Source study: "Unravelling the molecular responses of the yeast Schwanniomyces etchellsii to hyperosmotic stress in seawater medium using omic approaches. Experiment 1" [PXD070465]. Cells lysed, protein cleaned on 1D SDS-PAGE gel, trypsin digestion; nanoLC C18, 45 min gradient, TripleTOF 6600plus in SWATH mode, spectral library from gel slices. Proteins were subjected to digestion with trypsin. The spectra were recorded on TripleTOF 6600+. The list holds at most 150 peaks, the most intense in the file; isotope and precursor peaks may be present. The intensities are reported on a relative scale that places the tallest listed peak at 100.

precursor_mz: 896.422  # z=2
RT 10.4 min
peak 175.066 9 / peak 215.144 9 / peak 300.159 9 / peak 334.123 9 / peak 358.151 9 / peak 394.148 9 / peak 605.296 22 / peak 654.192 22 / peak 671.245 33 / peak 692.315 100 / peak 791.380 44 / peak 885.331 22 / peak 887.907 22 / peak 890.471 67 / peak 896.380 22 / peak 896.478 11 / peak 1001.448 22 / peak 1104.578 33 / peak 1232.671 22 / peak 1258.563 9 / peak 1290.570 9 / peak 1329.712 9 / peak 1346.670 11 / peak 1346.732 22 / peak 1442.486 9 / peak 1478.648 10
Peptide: SDNENQTIVVSGESGAGK - 0.90
Modifications: none; Elemental formula: C71H118N22O32; Monoisotopic mass: 1790.8282 Da; Bond coverage: 7 of 17; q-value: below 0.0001; Order not shown by the fragments: S1-E4, T7-I8, G12-K18
Assignments:
605.296  y7
692.315  y8
791.380  y9
887.907  prec-NH3 2+
890.471  y10
1001.448  b9
1104.578  y12
1232.671  y13
1346.670  y14